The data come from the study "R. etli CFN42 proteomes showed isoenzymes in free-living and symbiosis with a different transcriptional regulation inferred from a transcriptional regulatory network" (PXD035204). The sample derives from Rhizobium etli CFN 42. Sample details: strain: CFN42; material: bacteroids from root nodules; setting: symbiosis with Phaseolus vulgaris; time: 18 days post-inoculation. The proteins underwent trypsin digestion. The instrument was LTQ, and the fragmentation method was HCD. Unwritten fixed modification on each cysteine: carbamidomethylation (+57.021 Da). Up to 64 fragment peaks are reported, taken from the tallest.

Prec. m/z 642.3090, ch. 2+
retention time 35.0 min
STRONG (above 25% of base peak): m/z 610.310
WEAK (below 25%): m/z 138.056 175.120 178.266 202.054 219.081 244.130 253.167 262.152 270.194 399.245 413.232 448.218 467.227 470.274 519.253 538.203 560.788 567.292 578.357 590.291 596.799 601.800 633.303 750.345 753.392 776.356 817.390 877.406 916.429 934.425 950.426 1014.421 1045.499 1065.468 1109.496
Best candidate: LRAEM[+15.9949]AEYER
Probability correct: 90%
PTMs: oxidation on M5
Molecular formula: C53H86N16O19S
Theoretical neutral mass: 1282.5976 Da
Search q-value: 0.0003
Protein match: non-specific protein-tyrosine kinase (pssP, Q2K589)
Taxon: Rhizobium etli
Neutral mass: 1282.603 Da
Order not fixed by the main ion series: L1-R2, A3-E4, M5-E7, Y8-E9
Identified fragments:
175.120  y1
253.167  b2-NH3
270.194  b2
467.227  y3
470.274  b4
610.310  prec-CH4SO++
633.303  prec-H2O++
750.345  y6-CH4SO
753.392  b7-CH4SO
817.390  b7
950.426  y8-CH4SO
1014.421  y8
1045.499  b9-CH4SO
1109.496  b9